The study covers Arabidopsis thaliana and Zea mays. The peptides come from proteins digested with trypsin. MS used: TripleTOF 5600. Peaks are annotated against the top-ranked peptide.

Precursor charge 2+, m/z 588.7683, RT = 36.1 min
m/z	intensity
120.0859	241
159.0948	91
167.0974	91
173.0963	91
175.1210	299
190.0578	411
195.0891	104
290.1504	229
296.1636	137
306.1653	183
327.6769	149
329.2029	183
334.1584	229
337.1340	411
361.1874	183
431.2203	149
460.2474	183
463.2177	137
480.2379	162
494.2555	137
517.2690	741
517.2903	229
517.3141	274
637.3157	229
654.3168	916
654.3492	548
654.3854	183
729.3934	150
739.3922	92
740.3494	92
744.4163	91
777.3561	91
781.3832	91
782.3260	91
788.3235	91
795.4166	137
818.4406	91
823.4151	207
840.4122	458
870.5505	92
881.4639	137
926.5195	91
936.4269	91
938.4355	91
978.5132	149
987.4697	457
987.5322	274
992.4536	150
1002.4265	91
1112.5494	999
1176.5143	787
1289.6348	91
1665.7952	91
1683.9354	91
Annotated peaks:
175.1210: y1
290.1504: y2
361.1874: y3
460.2474: y4
517.2690: y5
654.3168: y6
327.6769: y6^2
840.4122: y7
987.4697: y8
494.2555: y8^2
190.0578: b1
337.1340: b2
1002.4265: b8
637.3157: y6-NH3
823.4151: y7-NH3
938.4355: b8-CH4SO
167.0974: internal HG-CO
195.0891: internal HG
306.1653: internal FW-CO
334.1584: internal FW
480.2379: internal WHGV
159.0948: imm. W
Rank 1: [Acetyl]-M[Oxidation]FWHGVADR - 99%
Elemental formula: C53H73N15O14S
Monoisotopic mass: 1175.5182 Da
Precursor mass error: +3.3 ppm
Explained intensity: 49%
Cleavages seen: 8 of 8
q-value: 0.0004
Neutral mass: 1175.522 Da